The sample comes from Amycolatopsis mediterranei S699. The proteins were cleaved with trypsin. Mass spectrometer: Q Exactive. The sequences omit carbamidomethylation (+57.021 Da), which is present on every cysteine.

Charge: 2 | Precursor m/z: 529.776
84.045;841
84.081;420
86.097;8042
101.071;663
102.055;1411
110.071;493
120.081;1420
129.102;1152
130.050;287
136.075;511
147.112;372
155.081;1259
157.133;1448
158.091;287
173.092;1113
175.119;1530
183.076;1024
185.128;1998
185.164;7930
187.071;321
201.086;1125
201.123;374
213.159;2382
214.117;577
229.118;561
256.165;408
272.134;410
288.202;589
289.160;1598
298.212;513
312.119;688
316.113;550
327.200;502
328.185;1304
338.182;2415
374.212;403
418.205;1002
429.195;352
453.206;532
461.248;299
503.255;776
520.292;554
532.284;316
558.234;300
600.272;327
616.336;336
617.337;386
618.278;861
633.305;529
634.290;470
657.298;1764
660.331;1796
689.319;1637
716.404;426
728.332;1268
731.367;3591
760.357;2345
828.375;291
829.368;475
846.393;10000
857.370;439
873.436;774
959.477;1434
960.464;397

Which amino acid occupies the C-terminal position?
Residue: arginine (R).

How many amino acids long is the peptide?
9 residues long.

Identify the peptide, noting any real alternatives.
1) VLDAEIENR - 99%

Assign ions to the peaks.
- imm. E-H2O, 84.045
- imm. L/I, 86.097
- imm. E, 102.055
- y1-NH3, 158.091
- int. AE-CO, 173.092
- y1, 175.119
- int. AE-H2O, 183.076
- a2, 185.164
- int. DA, 187.071
- int. AE, 201.086
- int. LD-CO, 201.123
- b2, 213.159
- int. LD, 229.118
- y2-NH3, 272.134
- y2, 289.160
- int. DAE, 316.113
- b3, 328.185
- y3, 418.205
- int. LDAE, 429.195
- y5, 660.331
- y6, 731.367
- y7-H2O, 828.375
- y7-NH3, 829.368
- y7, 846.393
- y8, 959.477
Probable co-eluting peptide: LAIAADEAAGR (2+), giving b2 185.128, b3 298.212, y4 374.212, y5 503.255, y7 689.319, y8 760.357, y9 873.436